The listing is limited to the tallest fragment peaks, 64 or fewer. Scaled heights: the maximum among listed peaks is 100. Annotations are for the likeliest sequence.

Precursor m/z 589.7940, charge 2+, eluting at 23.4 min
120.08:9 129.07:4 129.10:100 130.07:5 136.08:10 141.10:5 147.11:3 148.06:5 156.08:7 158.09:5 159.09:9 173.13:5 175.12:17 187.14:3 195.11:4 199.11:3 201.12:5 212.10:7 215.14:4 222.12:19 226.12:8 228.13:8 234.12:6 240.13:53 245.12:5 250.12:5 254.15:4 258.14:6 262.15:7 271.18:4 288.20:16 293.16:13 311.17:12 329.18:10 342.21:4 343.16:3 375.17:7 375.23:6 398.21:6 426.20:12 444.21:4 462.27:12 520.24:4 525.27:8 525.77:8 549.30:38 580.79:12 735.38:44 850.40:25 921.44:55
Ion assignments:
* 175.12 = y1
* 262.15 = y2
* 375.23 = y3
* 462.27 = y4
* 549.30 = y5
* 735.38 = y6
* 850.40 = y7
* 921.44 = y8
* 525.27 = y9²⁺
* 258.14 = b2
* 329.18 = b3
* 444.21 = b4
* 158.09 = y1-NH3
* 245.12 = y2-NH3
* 240.13 = b2-H2O
* 311.17 = b3-H2O
* 426.20 = b4-H2O
* 580.79 = precursor-H2O²⁺
* 173.13 = internal-SL-CO
* 201.12 = internal-SL
* 159.09 = W immonium
* 525.77 = y9²⁺ iso1
Candidates: {"EKADWSSLSR": "very strong, 99%"}
Modifications: none
Formula: C50H79N15O18
Calculated mass: 1177.5728 Da
Error: +0.6 ppm
Bonds covered: 9 of 9
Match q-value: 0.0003
Protein: Cytochrome c oxidase subunit 4 isoform 1, mitochondrial (Cox4i1, P19783)
Species: Mus musculus
Precursor neutral mass: 1177.573 Da

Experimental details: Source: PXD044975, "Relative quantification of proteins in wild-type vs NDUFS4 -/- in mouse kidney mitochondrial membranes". The material is from Mus musculus. Experimental condition: material: kidney mitochondrial membranes; genotype: Ndufs4 knockout (-/-); health: Leigh syndrome model; time: age 4-5 weeks. Proteins were proteolysed with trypsin. Acquisition details: instrument Q Exactive HF, fragmentation HCD.